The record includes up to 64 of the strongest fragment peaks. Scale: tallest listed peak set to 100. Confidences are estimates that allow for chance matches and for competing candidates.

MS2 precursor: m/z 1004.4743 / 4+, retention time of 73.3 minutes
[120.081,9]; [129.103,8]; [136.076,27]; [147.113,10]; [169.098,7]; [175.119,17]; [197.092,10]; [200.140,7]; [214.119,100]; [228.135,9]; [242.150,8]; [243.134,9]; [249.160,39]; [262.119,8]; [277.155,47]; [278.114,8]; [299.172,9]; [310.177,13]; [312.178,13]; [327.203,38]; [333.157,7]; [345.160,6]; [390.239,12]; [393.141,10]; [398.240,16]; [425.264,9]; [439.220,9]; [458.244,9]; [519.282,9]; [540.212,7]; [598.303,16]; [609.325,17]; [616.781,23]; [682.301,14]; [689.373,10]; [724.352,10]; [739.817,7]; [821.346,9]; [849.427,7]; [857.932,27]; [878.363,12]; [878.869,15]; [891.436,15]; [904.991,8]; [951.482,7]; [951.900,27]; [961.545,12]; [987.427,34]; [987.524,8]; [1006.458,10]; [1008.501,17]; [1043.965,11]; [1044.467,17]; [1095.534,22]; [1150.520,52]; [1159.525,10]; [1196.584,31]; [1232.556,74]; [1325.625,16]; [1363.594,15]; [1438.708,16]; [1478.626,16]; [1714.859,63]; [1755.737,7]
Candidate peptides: {"[+42.0106]-LVATNLFGRGMDIERVNIAFNYDMPEDSDTYLHR": "90%"}
Modified residues: acetylation on the N-terminus | Mass error: -8.9 ppm | Explained intensity: 46% | Source protein: Spliceosome RNA helicase DDX39B (DDX39B, Q13838) | Residues: 341-374
Fragment matches:
m/z 120.08: Imm-F
m/z 136.08: Imm-Y
m/z 175.12: y1
m/z 299.17: int NIA
m/z 312.18: y2
m/z 327.20: int VNI
m/z 333.16: int AFN
m/z 393.14: int NYD
m/z 398.24: int VNIA
m/z 425.26: y3
m/z 540.21: int FNYD
m/z 616.78: y10^2
m/z 682.30: y11^2
m/z 689.37: y5
m/z 739.82: y12^2
m/z 821.35: y13^2
m/z 878.36: y14^2
m/z 878.87: y14^2 13C
m/z 891.44: y7
m/z 951.90: y15^2
m/z 987.43: y16^2
m/z 1006.46: y8
m/z 1043.97: y17^2
m/z 1044.47: y17^2 13C
m/z 1150.52: y19^2
m/z 1232.56: y10
m/z 1363.59: y11
m/z 1478.63: y12
m/z 1755.74: y14

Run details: Species of origin: Homo sapiens. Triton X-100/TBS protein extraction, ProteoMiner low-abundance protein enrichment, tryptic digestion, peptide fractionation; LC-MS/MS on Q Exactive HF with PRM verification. Sample conditions: material: bladder tissue; method: LC-MS/MS, Q Exactive HF. Fragmentation method: HCD.